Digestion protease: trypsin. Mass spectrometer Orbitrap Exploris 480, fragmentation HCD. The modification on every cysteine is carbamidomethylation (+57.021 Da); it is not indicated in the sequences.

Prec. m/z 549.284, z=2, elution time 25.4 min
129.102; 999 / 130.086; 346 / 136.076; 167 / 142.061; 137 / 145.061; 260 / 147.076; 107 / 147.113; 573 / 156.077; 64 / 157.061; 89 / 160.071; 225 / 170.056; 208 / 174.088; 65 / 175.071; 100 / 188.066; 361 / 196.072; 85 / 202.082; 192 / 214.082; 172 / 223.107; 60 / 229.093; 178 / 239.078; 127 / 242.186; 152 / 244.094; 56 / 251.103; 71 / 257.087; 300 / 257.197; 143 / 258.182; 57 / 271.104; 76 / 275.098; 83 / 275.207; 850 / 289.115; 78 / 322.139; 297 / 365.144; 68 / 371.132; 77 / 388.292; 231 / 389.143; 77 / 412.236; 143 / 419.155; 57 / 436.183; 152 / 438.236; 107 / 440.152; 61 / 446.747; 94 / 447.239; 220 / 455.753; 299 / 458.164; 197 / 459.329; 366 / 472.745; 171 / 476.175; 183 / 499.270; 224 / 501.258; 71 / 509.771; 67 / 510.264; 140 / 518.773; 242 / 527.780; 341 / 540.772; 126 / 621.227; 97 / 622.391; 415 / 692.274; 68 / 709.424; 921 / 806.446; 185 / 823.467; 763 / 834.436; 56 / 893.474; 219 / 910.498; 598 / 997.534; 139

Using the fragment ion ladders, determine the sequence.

The precursor, m/z 549.284 with charge state 2+, has neutral mass 1096.553 Da.

y ions, from the C-terminus, starting at water plus a proton (19.018):
y1 147.113: +128.095 = K
y2 275.207: +128.094 = K
y3 388.292: +113.085 = L/I
y4 459.329: +71.037 = A
y5 622.391: +163.062 = Y
y6 709.424: +87.033 = S
y7 823.467: +114.043 = N
y8 910.498: +87.031 = S
y9 997.534: +87.036 = S
Last y ion to whole peptide (MH+): 100.03 = G with the terminal +43.01

From a start of one proton (1.007), the b ions read from the N-terminal end:
b(n) 188.066: +187.059 = an unread stretch
b(n) 275.098: +87.032 = S
b(n) 389.143: +114.045 = N
b(n) 476.175: +87.032 = S

The peptide that matches is (carb)-GSSNSYAIKK, with a calculated mass of 1096.551 Da. These steps cannot tell L from I.

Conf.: 90%
What each peak is: {"129.102": "y1-H2O", "130.086": "y1-NH3", "136.076": "Y immonium", "147.076": "internal SS-CO", "147.113": "y1", "157.061": "internal SS-H2O", "160.071": "a2", "170.056": "b2-H2O", "174.088": "internal SN-CO", "175.071": "internal SS", "188.066": "b2", "202.082": "internal SN", "223.107": "internal SY-CO", "242.186": "internal IK", "251.103": "internal SY", "257.087": "b3-H2O", "257.197": "y2-H2O", "258.182": "y2-NH3", "271.104": "internal SSN-H2O", "275.098": "b3", "275.207": "y2", "289.115": "internal SSN", "322.139": "internal SYA", "365.144": "internal NSY", "371.132": "b4-H2O", "388.292": "y3", "389.143": "b4", "412.236": "y7^2+", "436.183": "internal NSYA", "446.747": "y8-H2O^2+", "447.239": "y8-NH3^2+", "455.753": "y8^2+", "458.164": "b5-H2O", "459.329": "y4", "476.175": "b5", "499.270": "y9^2+", "540.772": "parent-NH3^2+", "621.227": "b6-H2O", "622.391": "y5", "709.424": "y6", "806.446": "y7-NH3", "823.467": "y7", "893.474": "y8-NH3", "910.498": "y8", "997.534": "y9"}